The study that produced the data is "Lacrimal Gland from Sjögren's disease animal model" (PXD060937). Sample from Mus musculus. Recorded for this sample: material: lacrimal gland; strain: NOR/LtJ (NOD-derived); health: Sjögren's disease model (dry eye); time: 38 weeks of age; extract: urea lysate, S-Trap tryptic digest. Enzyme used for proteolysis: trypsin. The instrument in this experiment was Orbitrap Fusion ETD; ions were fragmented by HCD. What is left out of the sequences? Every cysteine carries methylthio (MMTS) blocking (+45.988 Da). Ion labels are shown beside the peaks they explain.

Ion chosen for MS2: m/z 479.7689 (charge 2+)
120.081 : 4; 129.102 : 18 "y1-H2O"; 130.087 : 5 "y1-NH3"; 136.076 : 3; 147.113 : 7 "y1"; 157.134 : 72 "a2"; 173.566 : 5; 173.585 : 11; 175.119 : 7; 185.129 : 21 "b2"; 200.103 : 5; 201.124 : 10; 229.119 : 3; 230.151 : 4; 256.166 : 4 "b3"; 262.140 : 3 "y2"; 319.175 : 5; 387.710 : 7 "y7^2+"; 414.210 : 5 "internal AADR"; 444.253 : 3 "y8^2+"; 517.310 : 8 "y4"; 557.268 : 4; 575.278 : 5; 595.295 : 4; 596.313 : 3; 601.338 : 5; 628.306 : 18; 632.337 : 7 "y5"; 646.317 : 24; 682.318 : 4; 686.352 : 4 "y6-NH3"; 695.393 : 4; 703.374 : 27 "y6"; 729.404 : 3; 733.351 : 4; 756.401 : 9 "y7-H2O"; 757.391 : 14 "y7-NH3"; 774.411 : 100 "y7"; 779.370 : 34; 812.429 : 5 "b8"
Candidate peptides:
#1 AIAADRVDK (0.99)
Elemental formula: C40H71N13O14
Monoisotopic mass: 957.5243 Da
Bonds covered: 7 of 8
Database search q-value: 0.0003
Precursor neutral mass: 957.523 Da
Termini: one end was not made by the enzyme
Order not shown by the fragments: R6-V7